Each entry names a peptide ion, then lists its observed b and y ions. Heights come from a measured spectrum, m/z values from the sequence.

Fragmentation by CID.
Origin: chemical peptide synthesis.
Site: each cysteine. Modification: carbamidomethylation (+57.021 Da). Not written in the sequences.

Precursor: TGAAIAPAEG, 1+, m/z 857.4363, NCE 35
301.151	2	b4
373.172	81	y4
414.235	4	b5
444.209	60	y5
485.272	66	b6
557.293	9	y6
582.325	6	b7
628.330	5	y7
653.362	18	b8
699.367	3	y8
782.404	100	b9

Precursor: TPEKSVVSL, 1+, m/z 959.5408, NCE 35
328.150	2	b3
456.245	11	b4
543.277	9	b5
632.398	10	y6
642.346	24	b6
741.414	100	b7
761.440	5	y7
828.446	45	b8
858.493	2	y8

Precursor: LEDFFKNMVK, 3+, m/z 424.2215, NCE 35
147.113	20	y1
243.134	33	b2
246.181	20	y2
310.183	12	y5++
358.161	22	b3
377.222	43	y3
383.718	16	y6++
390.700	7	b6++
447.721	5	b7++
457.252	36	y7++
491.265	2	y4
505.229	24	b4
513.242	6	b8++
514.765	90	y8++
562.776	5	b9++
579.287	100	y9++
619.360	27	y5
652.298	15	b5
766.428	11	y6
894.436	3	b7
1025.476	4	b8

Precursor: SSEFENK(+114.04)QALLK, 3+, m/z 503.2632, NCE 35
147.113	6	y1
175.071	13	b2
260.197	10	y2
286.692	1	y5++
304.114	4	b3
373.281	10	y3
407.761	15	y6++
444.318	22	y4
451.182	7	b4
464.782	18	y7++
468.707	11	b7++
529.304	8	y8++
532.736	4	b8++
568.254	3	b9++
572.377	23	y5
580.225	4	b5
602.838	63	y9++
624.796	5	b10++
667.359	100	y10++
681.338	4	b11++
694.268	3	b6
710.875	31	y11++
928.557	1	y7
936.406	1	b7

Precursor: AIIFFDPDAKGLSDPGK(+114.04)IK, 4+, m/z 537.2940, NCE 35
185.128	5	b2
298.213	5	b3
328.708	18	y5++
409.907	3	y11+++
445.281	3	b4
480.600	15	y13+++
518.942	4	y14+++
559.356	1	y4
567.965	17	y15+++
592.349	1	b5
616.988	57	y16+++
654.683	100	y17+++
656.409	2	y5
707.376	2	b6
720.396	5	y13++
745.880	3	b14++
777.910	5	y14++
851.444	10	y15++

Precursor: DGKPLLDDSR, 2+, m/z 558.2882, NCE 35
175.119	2	y1
262.151	20	y2
301.151	4	b3
377.178	12	y3
398.203	2	b4
408.217	9	y7++
427.716	1	b8++
471.232	2	b9++
472.264	9	y8++
492.205	8	y4
500.775	35	y9++
511.287	3	b5
605.289	7	y5
624.372	4	b6
718.373	4	y6
739.398	12	b7
815.426	100	y7
854.425	20	b8

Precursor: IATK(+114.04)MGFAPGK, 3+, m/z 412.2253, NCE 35
147.113	2	y1
151.097	2	y3++
185.128	21	b2
186.616	6	y4++
204.134	2	y2
260.150	15	y5++
264.661	5	b4++
286.176	5	b3
288.661	15	y6++
301.187	49	y3
330.181	21	b5++
354.181	10	y7++
358.692	8	b6++
372.224	49	y4
432.226	9	b7++
467.744	10	b8++
475.250	12	y8++
519.293	33	y5
525.774	100	y9++
528.314	6	b4
544.781	1	b10++
561.292	51	y10++
576.314	62	y6
659.354	9	b5
707.354	8	y7
716.376	4	b6
863.444	1	b7

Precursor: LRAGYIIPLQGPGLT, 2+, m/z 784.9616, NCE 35
270.192	2	b2
387.224	11	y4
398.251	2	b4
442.771	1	b8++
444.245	26	y5
561.314	7	b5
563.343	2	b10++
572.304	20	y6
591.853	5	b11++
640.380	5	b12++
668.890	35	b13++
674.398	62	b6
685.388	7	y7
725.432	100	b14++
728.420	7	y14++
787.482	5	b7
884.535	4	b8
895.525	23	y9
997.619	18	b9
1008.609	5	y10
1125.678	42	b10
1182.699	18	b11
1228.694	1	y12
1299.731	4	y13
1336.774	2	b13